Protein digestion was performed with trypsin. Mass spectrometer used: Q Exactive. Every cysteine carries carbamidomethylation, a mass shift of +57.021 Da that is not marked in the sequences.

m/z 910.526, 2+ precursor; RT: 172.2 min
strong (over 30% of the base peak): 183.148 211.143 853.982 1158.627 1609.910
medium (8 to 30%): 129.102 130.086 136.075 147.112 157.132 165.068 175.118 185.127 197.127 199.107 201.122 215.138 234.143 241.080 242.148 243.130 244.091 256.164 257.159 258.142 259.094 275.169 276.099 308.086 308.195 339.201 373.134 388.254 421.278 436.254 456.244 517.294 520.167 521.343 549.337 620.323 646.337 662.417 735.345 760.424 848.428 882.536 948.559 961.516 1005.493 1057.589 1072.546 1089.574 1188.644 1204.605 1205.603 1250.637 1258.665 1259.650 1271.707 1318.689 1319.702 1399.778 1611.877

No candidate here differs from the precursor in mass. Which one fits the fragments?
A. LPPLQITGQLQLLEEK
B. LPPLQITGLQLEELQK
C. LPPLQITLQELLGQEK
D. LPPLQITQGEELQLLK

B
Matching the b and y ions to the spectrum gives 13 for A, 16 for B, 12 for C and 14 for D.

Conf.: strong
Fragment annotation: {"147.112": "y1+", "275.169": "y2+", "388.254": "y3+", "517.294": "y4+", "646.337": "y5+", "1057.589": "y9+", "1158.627": "y10+", "1271.707": "y11+", "1399.778": "y12+", "1609.910": "y14+", "853.982": "y15++", "211.143": "b2+", "308.195": "b3+", "421.278": "b4+", "549.337": "b5+", "662.417": "b6+", "129.102": "y1-H2O+", "130.086": "y1-NH3+", "257.159": "y2-H2O+", "258.142": "y2-NH3+", "183.148": "a2+", "521.343": "a5+", "197.127": "internal-IT-H2O", "215.138": "internal-IT", "242.148": "internal-LQ", "243.130": "internal-LE", "339.201": "internal-PLQ", "436.254": "internal-PPLQ"}